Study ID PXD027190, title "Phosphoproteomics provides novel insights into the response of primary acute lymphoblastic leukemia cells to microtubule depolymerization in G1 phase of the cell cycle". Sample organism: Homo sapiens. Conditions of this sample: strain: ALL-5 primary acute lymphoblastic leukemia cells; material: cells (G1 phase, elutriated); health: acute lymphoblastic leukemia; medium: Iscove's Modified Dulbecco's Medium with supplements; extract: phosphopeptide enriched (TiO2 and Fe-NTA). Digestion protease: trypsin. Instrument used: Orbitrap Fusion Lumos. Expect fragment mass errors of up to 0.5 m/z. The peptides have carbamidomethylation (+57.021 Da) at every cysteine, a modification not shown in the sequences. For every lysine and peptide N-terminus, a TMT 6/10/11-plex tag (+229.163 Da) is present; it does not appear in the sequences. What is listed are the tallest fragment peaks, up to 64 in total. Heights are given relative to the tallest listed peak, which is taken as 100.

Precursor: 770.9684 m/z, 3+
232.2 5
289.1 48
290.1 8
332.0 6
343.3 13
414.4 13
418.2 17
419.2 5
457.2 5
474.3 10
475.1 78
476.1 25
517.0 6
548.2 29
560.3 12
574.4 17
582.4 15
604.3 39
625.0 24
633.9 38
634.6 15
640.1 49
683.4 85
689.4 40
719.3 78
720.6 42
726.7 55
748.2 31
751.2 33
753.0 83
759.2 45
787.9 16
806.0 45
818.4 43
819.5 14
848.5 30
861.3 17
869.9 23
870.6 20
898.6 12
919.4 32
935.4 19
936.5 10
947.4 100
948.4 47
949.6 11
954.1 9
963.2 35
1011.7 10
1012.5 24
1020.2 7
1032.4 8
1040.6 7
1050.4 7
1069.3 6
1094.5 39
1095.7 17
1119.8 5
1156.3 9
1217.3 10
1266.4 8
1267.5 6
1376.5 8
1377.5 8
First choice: IACDEEFS[+79.9663]DSEDEGEGGR, fairly confident
Calculated mass: 2309.8834 Da; Precursor mass error: -0.0 ppm; Intensity explained: 55%; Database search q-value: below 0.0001; Taxon: Homo sapiens; Neutral mass: 2309.883 Da
Assigned peaks: 232.2 y2+ | 289.1 y3+ | 418.2 y4+ | 475.1 y5+ | 604.3 y6+ | 719.3 y7+ | 848.5 y8+ | 935.4 y9+ | 1050.4 y10+ | 1217.3 y11+ | 343.3 b1+ | 414.4 b2+ | 574.4 b3+ | 689.4 b4+ | 818.4 b5+ | 474.3 b6++ | 1094.5 b7+ | 1376.5 b9+ | 1040.6 b16++ | 457.2 y5-H2O+ | 560.3 y11-H3PO4++ | 1266.4 y12-H3PO4+ | 633.9 y12-H3PO4++ | 582.4 b8-H3PO4++ | 640.1 b9-H3PO4++ | 787.9 b11-H2O++ | 898.6 b14-H3PO4++ | 963.2 b15-H3PO4++ | 1020.2 b17-H3PO4++ | 947.4 b14++ or b6+ | 419.2 y4+ iso1 | 476.1 y5+ iso1 | 819.5 b5+ iso1 | 936.5 y9+ iso1 | 1095.7 b7+ iso1 | 1267.5 y12-H3PO4+ iso1 | 1377.5 b9+ iso1